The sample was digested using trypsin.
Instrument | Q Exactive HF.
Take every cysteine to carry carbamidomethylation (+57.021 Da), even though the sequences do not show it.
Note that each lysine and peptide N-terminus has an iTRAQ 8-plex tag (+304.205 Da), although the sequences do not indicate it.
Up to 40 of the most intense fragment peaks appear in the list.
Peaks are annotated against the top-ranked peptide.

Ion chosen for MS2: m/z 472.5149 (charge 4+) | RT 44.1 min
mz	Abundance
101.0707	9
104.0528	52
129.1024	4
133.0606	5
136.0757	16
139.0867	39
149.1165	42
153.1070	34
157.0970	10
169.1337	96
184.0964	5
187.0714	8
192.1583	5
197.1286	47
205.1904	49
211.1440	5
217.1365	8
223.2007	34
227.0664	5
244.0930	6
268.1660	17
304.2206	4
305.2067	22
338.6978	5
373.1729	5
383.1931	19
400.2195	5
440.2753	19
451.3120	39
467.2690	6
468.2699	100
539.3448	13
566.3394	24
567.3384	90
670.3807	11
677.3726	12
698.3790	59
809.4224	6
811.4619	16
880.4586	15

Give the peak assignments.
451.3120	y1 +K
566.3394	y2 +D
809.4224	y4 +DQ
880.4586	y5 +A
468.2699	b1 +Y
567.3384	b2 +V
698.3790	b3 +M
811.4619	b4 +L
677.3726	y3-17
338.6978	y3-18(2+)
440.2753	a1
539.3448	a2
670.3807	a3
187.0714	internal AD
211.1440	internal LP
101.0707	immonium Q
104.0528	immonium M
136.0757	immonium Y
305.2067	tag ion

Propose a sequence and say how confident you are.
- YVMLPVADQDK - secure

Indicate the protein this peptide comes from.
Haptoglobin (A0A8C2PHJ0), residues 427 to 437; the same sequence is also encoded elsewhere (other genes: 7).

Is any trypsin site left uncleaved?
No site was missed.

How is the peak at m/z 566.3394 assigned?
m/z 566.3394 is y2: the last 2 residues (DK), charge 1+.